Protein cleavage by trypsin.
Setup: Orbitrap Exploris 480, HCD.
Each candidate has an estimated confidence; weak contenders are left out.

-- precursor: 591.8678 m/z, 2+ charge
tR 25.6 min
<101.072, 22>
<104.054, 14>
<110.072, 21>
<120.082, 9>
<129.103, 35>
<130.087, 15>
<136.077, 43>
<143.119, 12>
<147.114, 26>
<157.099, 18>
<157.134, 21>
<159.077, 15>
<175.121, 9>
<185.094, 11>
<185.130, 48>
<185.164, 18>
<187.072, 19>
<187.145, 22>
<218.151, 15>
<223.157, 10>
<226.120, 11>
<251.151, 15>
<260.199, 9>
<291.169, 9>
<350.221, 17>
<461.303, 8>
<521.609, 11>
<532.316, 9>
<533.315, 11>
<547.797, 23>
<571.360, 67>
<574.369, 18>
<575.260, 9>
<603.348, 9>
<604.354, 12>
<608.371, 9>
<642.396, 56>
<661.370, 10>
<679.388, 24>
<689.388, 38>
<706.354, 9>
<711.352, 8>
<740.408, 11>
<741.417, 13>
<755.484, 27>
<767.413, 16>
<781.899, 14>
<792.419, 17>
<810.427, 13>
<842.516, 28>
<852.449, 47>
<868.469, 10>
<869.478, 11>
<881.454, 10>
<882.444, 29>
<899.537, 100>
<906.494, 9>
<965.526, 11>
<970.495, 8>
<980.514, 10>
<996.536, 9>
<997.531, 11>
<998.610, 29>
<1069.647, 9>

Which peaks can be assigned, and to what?
y1 +R (175.12), y5 (571.36), y6 +A (642.40), y7 +L (755.48), y8 +S (842.52), y9 +G (899.54), y10 +V (998.61), y11 +A (1069.65), b2 +LA (185.13), a2 (157.13)

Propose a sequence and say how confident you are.
  LAVGSLAPTVVR [very high]
Likely interfering peptide: VIHIESMLYDGKEIK (3+, m/z 592.32): y1 (147.11), y2 (260.20), b3 (350.22), y6 (689.39), b7 (810.43), y7 (852.45)